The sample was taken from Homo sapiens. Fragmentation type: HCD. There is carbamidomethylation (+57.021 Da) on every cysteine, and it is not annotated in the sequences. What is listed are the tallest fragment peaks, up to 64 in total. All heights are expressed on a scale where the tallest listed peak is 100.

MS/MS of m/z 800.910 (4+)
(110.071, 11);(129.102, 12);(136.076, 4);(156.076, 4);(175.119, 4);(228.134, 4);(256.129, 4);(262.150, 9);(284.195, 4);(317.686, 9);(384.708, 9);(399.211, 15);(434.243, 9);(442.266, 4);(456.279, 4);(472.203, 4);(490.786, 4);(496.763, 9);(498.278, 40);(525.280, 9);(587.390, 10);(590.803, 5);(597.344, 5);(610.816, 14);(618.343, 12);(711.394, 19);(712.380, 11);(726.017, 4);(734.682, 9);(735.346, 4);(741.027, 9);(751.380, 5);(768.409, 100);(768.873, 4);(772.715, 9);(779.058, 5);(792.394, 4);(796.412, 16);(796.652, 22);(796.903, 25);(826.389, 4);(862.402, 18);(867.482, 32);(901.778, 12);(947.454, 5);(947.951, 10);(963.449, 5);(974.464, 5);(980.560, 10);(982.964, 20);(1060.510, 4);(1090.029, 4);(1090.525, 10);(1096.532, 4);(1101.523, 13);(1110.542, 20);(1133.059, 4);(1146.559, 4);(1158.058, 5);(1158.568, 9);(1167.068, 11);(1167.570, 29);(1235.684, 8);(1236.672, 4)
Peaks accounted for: 175.119 [y1 +R], 262.150 [y2 +S], 399.211 [y3 +H], 498.278 [y4 +V], 597.344 [y5 +V], 711.394 [y6 +N], 768.409 [y7 +G], 384.708 [y7^2], 867.482 [y8 +V], 434.243 [y8^2], 980.560 [y9 +L], 490.786 [y9^2], 1235.684 [y12 +PGT], 618.343 [y12^2], 1133.059 [y21^2], 768.873 [b13^2], 826.389 [b14^2 +D], 947.951 [b16^2 +KD], 1060.510 [b19^2 +APG], 741.027 [b20^3 +T], 1167.570 [b21^2 +L], 901.778 [b25^3], 751.380 [y7-NH3], 974.464 [b17-H2O^2], 1158.568 [b21-H2O^2], 796.412 [p-H2O^4], 796.652 [p-NH3^4], 256.129 [int(PGT)], 110.071 [imm H], 796.903 [p-NH3^4+i]
Match: [Acetyl]-KEVVHATEGLDWEDKDAPGTLVGNVVHSR
How sure: 90%
Formula: C139H218N40O47; Monoisotopic mass: 3199.5898 Da; Bond coverage: 15 of 28; From protein: Neurexophilin-2 (NXPH2, O95156); Location: 23-51; Organism: Homo sapiens